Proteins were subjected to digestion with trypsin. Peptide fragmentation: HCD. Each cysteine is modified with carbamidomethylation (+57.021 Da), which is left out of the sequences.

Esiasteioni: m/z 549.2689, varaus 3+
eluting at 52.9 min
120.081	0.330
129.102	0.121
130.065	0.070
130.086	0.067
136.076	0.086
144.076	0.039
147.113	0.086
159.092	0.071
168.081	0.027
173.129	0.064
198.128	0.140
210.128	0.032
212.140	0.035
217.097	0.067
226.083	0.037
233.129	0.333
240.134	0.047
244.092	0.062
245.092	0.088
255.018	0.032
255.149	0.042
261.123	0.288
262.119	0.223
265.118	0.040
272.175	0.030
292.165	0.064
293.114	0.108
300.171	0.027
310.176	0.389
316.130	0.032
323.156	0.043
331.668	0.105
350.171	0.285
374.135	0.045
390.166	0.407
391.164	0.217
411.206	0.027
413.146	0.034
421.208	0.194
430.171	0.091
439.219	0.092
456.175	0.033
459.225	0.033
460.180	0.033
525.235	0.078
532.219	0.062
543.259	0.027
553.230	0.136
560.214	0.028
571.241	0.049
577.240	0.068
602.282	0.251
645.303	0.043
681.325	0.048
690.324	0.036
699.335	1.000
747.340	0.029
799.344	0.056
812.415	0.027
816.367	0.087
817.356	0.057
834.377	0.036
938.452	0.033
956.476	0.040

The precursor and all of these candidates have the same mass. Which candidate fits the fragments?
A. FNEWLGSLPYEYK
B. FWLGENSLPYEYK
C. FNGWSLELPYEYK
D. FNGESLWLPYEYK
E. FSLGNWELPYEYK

Chosen: A (FNEWLGSLPYEYK).

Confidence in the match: confident
Annotated peaks:
147.113	y1 +K
310.176	y2 +Y
439.219	y3 +E
602.282	y4 +Y
699.335	y5 +P
350.171	y5^2
812.415	y6 +L
956.476	y8 +GS
262.119	b2 +FN
391.164	b3 +E
577.240	b4 +W
690.324	b5 +L
747.340	b6 +G
834.377	b7 +S
129.102	y1-18
130.086	y1-17
292.165	y2-18
421.208	y3-18
681.325	y5-18
245.092	b2-17
374.135	b3-17
560.214	b4-17
816.367	b7-18
817.356	b7-17
543.259	precursor-18^3
226.083	NE-18 internal
233.129	PY-28 internal
244.092	NE internal
261.123	PY internal
265.118	YE-28 internal
272.175	WL-28 internal
293.114	YE internal
300.171	WL internal
316.130	EW internal
390.166	PYE internal
430.171	NEW internal
456.175	YEY internal
553.230	PYEY internal
120.081	F immonium
136.076	Y immonium
159.092	W immonium